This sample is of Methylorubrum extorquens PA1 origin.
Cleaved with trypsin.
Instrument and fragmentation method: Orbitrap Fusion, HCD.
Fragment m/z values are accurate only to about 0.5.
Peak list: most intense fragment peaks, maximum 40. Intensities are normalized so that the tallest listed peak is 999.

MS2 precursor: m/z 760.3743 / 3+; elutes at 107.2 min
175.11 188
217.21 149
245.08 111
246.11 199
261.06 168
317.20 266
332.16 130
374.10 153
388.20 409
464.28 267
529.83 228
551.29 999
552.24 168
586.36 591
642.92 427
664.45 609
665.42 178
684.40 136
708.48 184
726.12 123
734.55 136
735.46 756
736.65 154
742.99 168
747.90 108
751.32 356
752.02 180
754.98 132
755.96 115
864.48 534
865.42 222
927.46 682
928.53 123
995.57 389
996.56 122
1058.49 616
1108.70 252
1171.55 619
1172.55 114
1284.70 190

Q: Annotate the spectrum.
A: 175.11 -> y1 | 246.11 -> y2 | 317.20 -> y3 | 388.20 -> y4 | 551.29 -> y5 | 664.45 -> y6 | 735.46 -> y7 | 864.48 -> y8 | 995.57 -> y9 | 1108.70 -> y10 | 734.55 -> y13++ | 684.40 -> b7 | 927.46 -> b9 | 464.28 -> b9++ | 1058.49 -> b10 | 529.83 -> b10++ | 1171.55 -> b11 | 586.36 -> b11++ | 1284.70 -> b12 | 642.92 -> b12++ | 708.48 -> b13++ | 552.24 -> y5 isotope | 665.42 -> y6 isotope | 736.65 -> y7 isotope | 865.42 -> y8 isotope | 928.53 -> b9 isotope | 996.56 -> y9 isotope | 1172.55 -> b11 isotope

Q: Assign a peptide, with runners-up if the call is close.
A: TPGEEGLQDMILMEAIYAAAR, 98%

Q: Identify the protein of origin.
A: Gfo/Idh/MocA family oxidoreductase (KEC54_17925, A0AAX3WCU9), residues 387 to 407 (other genes whose proteins hold it: 1).

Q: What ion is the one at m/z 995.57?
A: m/z 995.57 is y9: the last 9 residues (MEAIYAAAR), charge 1+.

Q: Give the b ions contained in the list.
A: b7, b9, b10, b11, b12 and b13.

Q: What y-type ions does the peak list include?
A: y1, y2, y3, y4, y5, y6, y7, y8, y9, y10 and y13.